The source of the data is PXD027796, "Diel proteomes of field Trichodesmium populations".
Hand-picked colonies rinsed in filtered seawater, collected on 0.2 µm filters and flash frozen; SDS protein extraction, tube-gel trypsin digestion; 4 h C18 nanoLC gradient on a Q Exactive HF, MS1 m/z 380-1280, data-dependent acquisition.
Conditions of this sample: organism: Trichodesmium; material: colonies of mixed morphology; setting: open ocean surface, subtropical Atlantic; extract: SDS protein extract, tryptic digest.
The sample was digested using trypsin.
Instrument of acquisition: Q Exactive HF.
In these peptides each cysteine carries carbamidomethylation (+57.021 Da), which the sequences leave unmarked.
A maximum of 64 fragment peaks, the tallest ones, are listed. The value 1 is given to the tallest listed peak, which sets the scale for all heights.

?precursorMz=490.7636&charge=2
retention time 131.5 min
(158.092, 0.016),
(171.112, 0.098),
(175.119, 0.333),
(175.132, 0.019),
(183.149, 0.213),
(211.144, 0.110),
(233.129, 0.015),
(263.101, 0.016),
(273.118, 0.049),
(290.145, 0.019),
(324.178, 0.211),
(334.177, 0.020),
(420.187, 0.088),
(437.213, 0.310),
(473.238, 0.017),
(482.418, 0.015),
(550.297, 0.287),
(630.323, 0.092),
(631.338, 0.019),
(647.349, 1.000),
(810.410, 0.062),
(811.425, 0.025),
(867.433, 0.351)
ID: IGYPIFDR, probable, 85% / IGYPLFDR, unlikely, 15%
Molecular formula: C47H69N11O12
Precursor mass error: -0.1 ppm
Explained intensity: 97%
Stretches of unproven order: none
Annotated peaks under the best match: y5 (647.349); y7 (867.433); y1 (175.119); y3 (437.213); y4 (550.297); internal PI-28 (183.149); y5^2 (324.178); internal PI (211.144); b2 (171.112); y5-17 (630.323); y3-17 (420.187); y6 (810.410); y2-17 (273.118); b3 (334.177); y2 (290.145); internal PIFD (473.238); internal FD (263.101); y1-17 (158.092)